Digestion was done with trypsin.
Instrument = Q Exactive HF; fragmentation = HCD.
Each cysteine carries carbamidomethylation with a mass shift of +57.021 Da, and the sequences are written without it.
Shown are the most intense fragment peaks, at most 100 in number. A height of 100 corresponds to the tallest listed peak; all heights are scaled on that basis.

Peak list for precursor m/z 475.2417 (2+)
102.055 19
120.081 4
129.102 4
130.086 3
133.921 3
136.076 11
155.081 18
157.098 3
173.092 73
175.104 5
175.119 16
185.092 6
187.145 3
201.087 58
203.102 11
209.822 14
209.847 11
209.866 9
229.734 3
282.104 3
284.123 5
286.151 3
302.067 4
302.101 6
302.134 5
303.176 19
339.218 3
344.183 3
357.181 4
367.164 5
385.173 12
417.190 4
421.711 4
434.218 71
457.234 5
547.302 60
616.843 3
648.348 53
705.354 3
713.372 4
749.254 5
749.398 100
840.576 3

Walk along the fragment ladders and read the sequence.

Converting the precursor at m/z 475.2417 (2+) to neutral mass gives 948.469 Da.

y fragments, read from the C-terminus, starting with one water and one proton (19.018):
y1 175.119: +156.101 = R
y2 303.176: +128.057 = Q
y3 434.218: +131.042 = M
y4 547.302: +113.084 = L/I
y5 648.348: +101.046 = T
y6 749.398: +101.050 = T
Difference between MH+ and the last y ion: 200.08 = maybe A + E; order not shown

b-ion series, N-terminus onward, starting at 1.007 (a proton):
b2 201.087: +200.080 = maybe A + E; order not shown
b3 302.134: +101.047 = T

These steps get as far as <200.080>TTLMQR, leaving the gaps open. I and L are not distinguished.

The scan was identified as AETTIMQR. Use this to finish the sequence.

Gap 200.080 -> AE (200.080)
Total: 948.470 Da calculated, 948.469 Da from the precursor.

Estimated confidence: almost certain, 99%
Ion assignments:
175.119 → y_1+
303.176 → y_2+
434.218 → y_3+
547.302 → y_4+
648.348 → y_5+
749.398 → y_6+
201.087 → b_2+
302.134 → b_3+
286.151 → y_2-NH3+
417.190 → y_3-NH3+
284.123 → b_3-H2O+
385.173 → b_4-H2O+
173.092 → a_2+
185.092 → int. TT-H2O
203.102 → int. TT
102.055 → Imm-E